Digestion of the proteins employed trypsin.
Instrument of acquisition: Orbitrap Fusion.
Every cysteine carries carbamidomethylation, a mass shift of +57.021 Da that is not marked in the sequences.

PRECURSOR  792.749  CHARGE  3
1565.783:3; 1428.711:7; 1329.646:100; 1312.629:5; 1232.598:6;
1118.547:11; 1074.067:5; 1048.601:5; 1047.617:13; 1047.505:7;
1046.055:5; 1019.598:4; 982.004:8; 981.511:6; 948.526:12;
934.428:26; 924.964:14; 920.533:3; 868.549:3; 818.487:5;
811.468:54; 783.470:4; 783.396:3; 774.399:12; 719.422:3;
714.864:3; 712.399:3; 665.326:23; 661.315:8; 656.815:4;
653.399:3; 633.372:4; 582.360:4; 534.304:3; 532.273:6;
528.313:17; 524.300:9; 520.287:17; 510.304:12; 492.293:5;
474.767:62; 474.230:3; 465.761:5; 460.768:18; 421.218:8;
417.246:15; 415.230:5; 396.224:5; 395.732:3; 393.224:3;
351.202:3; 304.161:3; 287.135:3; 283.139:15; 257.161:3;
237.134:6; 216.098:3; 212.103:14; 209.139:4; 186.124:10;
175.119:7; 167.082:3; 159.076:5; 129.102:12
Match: ASAGKLPSVHVPNALCLEDLER
Reliability: high
Not ruled out: none close
Modifications: only the fixed ones
Molecular formula: C102H170N30O33S
Matched intensity: 85%
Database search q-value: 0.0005
Observed mass: 2375.225 Da
Annotation: 159.076 -> b2 | 175.119 -> y1 | 186.124 -> internal GK | 209.139 -> internal VH-CO | 212.103 -> b3-H2O | 216.098 -> internal SAG | 237.134 -> internal VH | 257.161 -> internal AGK | 283.139 -> internal PNA | 287.135 -> b4 | 304.161 -> y2 | 396.224 -> internal PNAL | 415.230 -> b5 | 417.246 -> y3 | 421.218 -> internal PSVH | 465.761 -> b10-H2O++ | 474.767 -> b10++ | 510.304 -> b6-H2O | 520.287 -> internal PSVHV | 524.300 -> b11++ | 528.313 -> b6 | 532.273 -> y4 | 656.815 -> y11-NH3++ | 661.315 -> y5 | 665.326 -> y11++ | 712.399 -> b8 | 714.864 -> y12++ | 774.399 -> y6 | 783.396 -> y13++ | 783.470 -> a9 | 811.468 -> b9 | 920.533 -> a10 | 924.964 -> y16++ | 934.428 -> y7 | 948.526 -> b10 | 981.511 -> y17++ | 982.004 -> y17++ isotope | 1047.505 -> y8 | 1074.067 -> y19++ | 1118.547 -> y9 | 1232.598 -> y10 | 1312.629 -> y11-NH3 | 1329.646 -> y11 | 1428.711 -> y12 | 1565.783 -> y13